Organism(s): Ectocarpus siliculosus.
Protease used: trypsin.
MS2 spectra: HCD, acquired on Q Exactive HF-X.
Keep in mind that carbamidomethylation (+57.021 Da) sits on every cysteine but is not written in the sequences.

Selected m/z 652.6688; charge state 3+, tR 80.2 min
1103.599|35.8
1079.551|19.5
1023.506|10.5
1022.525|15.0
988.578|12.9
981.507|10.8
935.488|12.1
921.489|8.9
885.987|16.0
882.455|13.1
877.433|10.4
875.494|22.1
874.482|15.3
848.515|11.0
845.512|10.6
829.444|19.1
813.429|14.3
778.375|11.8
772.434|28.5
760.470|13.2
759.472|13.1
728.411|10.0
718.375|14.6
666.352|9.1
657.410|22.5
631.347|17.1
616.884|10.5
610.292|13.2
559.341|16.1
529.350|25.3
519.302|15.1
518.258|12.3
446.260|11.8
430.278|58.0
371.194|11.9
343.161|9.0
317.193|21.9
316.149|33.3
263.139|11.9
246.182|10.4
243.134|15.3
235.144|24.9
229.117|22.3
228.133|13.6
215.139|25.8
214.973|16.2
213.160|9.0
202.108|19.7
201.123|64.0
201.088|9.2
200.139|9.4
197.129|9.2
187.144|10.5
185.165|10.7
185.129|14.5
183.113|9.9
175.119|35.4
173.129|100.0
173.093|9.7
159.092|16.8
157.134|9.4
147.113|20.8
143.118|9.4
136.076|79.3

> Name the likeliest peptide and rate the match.
LEQFLM(ox)VGSYDQVLAAR
Confidence: 99%
Also possible: n/a

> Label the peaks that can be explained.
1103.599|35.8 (?)
1079.551|19.5 (y10)
1023.506|10.5 (?)
1022.525|15.0 (y9)
988.578|12.9 (?)
981.507|10.8 (?)
935.488|12.1 (y8)
921.489|8.9 (?)
885.987|16.0 (?)
882.455|13.1 (?)
877.433|10.4 (?)
875.494|22.1 (?)
874.482|15.3 (?)
848.515|11.0 (?)
845.512|10.6 (?)
829.444|19.1 (?)
813.429|14.3 (?)
778.375|11.8 (b6)
772.434|28.5 (y7)
760.470|13.2 (?)
759.472|13.1 (?)
728.411|10.0 (?)
718.375|14.6 (?)
666.352|9.1 (?)
657.410|22.5 (y6)
631.347|17.1 (b5)
616.884|10.5 (?)
610.292|13.2 (?)
559.341|16.1 (?)
529.350|25.3 (y5)
519.302|15.1 (?)
518.258|12.3 (b4)
446.260|11.8 (?)
430.278|58.0 (y4)
371.194|11.9 (b3)
343.161|9.0 (internal-DQV)
317.193|21.9 (y3)
316.149|33.3 (?)
263.139|11.9 (?)
246.182|10.4 (?)
243.134|15.3 (b2)
235.144|24.9 (?)
229.117|22.3 (?)
228.133|13.6 (?)
215.139|25.8 (a2)
214.973|16.2 (?)
213.160|9.0 (?)
202.108|19.7 (?)
201.123|64.0 (?)
201.088|9.2 (?)
200.139|9.4 (?)
197.129|9.2 (?)
187.144|10.5 (?)
185.165|10.7 (?)
185.129|14.5 (?)
183.113|9.9 (?)
175.119|35.4 (y1)
173.129|100.0 (?)
173.093|9.7 (?)
159.092|16.8 (?)
157.134|9.4 (?)
147.113|20.8 (?)
143.118|9.4 (?)
136.076|79.3 (imm Y)

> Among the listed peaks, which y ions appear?
y1, y3, y4, y5, y6, y7, y8, y9 and y10.

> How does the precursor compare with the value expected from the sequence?
The calculated m/z comes out at 652.6680, for an error of +1.2 ppm.